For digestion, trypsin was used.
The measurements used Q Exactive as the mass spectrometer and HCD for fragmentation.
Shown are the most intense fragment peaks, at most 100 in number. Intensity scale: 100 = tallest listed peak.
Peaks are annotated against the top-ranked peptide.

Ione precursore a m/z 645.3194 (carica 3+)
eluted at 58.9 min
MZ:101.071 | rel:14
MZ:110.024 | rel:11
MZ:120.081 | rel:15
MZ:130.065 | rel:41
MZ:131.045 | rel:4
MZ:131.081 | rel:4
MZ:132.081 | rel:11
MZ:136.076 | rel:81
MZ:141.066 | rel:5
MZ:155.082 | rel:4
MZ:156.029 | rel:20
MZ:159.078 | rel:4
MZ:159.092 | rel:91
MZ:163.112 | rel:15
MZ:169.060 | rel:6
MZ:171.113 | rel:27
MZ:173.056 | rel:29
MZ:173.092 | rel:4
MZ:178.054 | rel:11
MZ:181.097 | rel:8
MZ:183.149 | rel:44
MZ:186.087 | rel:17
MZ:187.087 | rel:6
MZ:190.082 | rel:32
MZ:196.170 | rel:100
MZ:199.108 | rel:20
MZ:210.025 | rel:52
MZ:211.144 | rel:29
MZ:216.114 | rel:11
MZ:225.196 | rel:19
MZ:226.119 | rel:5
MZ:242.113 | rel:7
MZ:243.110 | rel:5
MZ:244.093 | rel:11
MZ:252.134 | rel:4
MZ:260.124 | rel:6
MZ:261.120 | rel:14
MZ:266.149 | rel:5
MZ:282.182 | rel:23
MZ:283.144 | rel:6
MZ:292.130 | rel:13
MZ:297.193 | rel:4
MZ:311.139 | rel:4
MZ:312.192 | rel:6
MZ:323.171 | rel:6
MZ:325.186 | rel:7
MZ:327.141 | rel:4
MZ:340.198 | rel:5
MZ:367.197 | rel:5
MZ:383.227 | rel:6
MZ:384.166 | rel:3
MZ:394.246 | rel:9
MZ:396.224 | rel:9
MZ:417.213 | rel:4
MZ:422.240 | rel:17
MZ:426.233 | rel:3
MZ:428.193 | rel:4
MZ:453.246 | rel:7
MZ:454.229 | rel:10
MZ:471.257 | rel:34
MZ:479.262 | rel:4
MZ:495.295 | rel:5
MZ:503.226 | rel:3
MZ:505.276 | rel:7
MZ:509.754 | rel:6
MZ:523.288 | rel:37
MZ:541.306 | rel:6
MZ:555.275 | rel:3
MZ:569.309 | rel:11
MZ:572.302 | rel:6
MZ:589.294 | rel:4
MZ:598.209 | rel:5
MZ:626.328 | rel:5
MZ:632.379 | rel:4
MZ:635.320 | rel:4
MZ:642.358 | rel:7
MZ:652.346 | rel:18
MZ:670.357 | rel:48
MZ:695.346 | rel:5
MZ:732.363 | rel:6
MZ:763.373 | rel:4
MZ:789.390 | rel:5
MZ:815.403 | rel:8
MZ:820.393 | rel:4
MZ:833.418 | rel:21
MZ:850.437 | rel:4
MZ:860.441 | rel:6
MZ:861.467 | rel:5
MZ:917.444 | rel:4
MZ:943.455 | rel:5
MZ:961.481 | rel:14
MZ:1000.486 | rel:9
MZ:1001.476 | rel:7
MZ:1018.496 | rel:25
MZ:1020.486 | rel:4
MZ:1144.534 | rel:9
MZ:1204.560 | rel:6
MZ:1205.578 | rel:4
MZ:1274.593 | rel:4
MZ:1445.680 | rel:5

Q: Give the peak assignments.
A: 190.082 [y2 +NG] | 261.120 [y3 +A] | 471.257 [y5 +PI] | 572.302 [y6 +T] | 199.108 [b2 +TP] | 367.197 [b4 +PA] | 523.288 [b6 +GV] | 670.357 [b7 +F] | 833.418 [b8 +Y] | 961.481 [b9 +Q] | 1018.496 [b10 +G] | 1204.560 [b11 +W] | 173.056 [y2-NH3] | 243.110 [y3-H2O] | 244.093 [y3-NH3] | 454.229 [y5-NH3] | 555.275 [y6-NH3] | 181.097 [b2-H2O] | 505.276 [b6-H2O] | 652.346 [b7-H2O] | 815.403 [b8-H2O] | 943.455 [b9-H2O] | 1000.486 [b10-H2O] | 1001.476 [b10-NH3] | 1274.593 [b12-NH3] | 1445.680 [b14-H2O] | 171.113 [a2] | 495.295 [a6] | 642.358 [a7] | 131.081 [int SA-CO] | 141.066 [int SA-H2O] | 155.082 [int AT-H2O] | 159.078 [int SA] | 173.092 [int AT] | 183.149 [int PI-CO] | 186.087 [int QG] | 211.144 [int PI] | 226.119 [int PAG] | 242.113 [int SAT-H2O] | 260.124 [int SAT] | 266.149 [int PPA] | 282.182 [int PIA] | 283.144 [int FY-CO] | 292.130 [int YQ] | 311.139 [int FY] | 312.192 [int TPI] | 323.171 [int PPAG] | 325.186 [int PAGV] | 383.227 [int ATPI] | 396.224 [int PIAN] | 422.240 [int PPAGV] | 569.309 [int PPAGVF] | 635.320 [int PAGVFY] | 101.071 [immonium Q] | 120.081 [immonium F] | 136.076 [immonium Y] | 159.092 [immonium W]

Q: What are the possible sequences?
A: {"TPPAGVFYQGWSATPIANG": "99%"}

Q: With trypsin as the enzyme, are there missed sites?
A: There are none.

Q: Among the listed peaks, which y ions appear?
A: y2, y3, y5 and y6.

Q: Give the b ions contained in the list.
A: b2, b4, b6, b7, b8, b9, b10 and b11.

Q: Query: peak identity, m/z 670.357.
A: The ion b7 gives the peak at m/z 670.357; it corresponds to the first 7 residues (TPPAGVF), charge 1+.